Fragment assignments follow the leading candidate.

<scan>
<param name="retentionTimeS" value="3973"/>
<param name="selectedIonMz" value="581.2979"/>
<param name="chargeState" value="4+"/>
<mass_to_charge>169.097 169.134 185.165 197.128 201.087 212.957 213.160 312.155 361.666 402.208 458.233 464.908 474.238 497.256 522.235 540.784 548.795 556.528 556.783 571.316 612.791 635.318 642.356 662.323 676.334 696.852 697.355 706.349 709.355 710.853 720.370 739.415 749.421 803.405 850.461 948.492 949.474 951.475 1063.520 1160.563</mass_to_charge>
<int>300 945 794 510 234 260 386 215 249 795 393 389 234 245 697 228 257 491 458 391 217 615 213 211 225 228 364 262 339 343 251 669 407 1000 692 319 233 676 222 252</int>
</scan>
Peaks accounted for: 522.235 = y_5, 635.318 = y_6, 706.349 = y_7, 803.405 = y_8, 402.208 = y_8 2+, 1063.520 = y_10, 1160.563 = y_11, 676.334 = y_18 3+, 709.355 = y_19 3+, 556.528 = y_20 4+, 197.128 = b_2, 458.233 = y_5-CH4SO, 571.316 = y_6-CH4SO, 642.356 = y_7-CH4SO, 949.474 = b_18-NH3 2+, 169.134 = a_2, 312.155 = internal PVD, 556.783 = y_20 4+ isotope
Plausible peptides:
#1 VPVDWSHVNKPPYPALGGNM[Oxidation]K (prob. 90%)
Modified residues: oxidation on M20; Molecular formula: C106H160N28O29S; Calculated monoisotopic mass: 2321.1627 Da; Intensity explained: 51%; Taxon: Bos taurus; Neutral mass: 2321.162 Da; Residues the ladder does not order: D4-K10, P12-Y13, G17-K21

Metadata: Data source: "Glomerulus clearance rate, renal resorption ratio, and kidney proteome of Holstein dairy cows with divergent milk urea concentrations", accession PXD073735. The sample derives from Bos taurus. Sample conditions: strain: German Holstein; material: kidney cortex and medulla; medium: total mixed ration, 15% crude protein. Protease: trypsin. Instrument for these spectra: Q Exactive HF.